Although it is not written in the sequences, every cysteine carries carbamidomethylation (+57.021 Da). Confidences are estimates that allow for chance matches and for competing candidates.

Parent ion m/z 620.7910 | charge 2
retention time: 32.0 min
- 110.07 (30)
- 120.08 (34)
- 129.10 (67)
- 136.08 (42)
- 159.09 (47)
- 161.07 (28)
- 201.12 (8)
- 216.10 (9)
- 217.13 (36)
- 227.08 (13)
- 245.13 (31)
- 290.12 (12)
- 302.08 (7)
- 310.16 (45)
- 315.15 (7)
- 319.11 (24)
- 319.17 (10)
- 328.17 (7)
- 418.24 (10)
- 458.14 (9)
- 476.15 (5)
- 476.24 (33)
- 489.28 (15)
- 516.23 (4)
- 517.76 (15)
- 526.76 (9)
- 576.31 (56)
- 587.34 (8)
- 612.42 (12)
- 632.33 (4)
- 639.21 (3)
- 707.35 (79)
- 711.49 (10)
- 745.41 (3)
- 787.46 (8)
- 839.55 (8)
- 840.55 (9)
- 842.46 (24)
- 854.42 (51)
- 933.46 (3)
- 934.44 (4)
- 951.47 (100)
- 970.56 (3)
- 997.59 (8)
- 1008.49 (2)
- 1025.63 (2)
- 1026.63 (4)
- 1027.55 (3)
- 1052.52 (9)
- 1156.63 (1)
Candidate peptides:
1) GMTPFMSAVSGR (prob. 99%)
Mods: none | Formula: C52H85N15O16S2 | Explained intensity: 55% | Bond coverage: 8 of 11 | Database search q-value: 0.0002 | Protein: E3 ubiquitin-protein ligase UBR5 (UBR5, O95071) | Position in protein: 1113-1124 | Protein's organism: Homo sapiens | Order taken from the database: G1-M2, S10-R12
Fragment ions: 120.08 is F immonium | 161.07 is a2 | 217.13 is PF-CO internal | 245.13 is PF internal | 290.12 is b3 | 319.17 is y3 | 418.24 is y4 | 476.24 is y9^2+ | 489.28 is y5 | 516.23 is b5-H2O | 517.76 is y10-H2O^2+ | 526.76 is y10^2+ | 576.31 is y6 | 707.35 is y7 | 854.42 is y8 | 933.46 is y9-H2O | 934.44 is y9-NH3 | 951.47 is y9 | 1052.52 is y10

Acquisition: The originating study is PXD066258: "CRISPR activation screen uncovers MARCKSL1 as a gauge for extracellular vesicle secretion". Biological source: Homo sapiens. Protein digestion was performed with trypsin. Fragmented using HCD.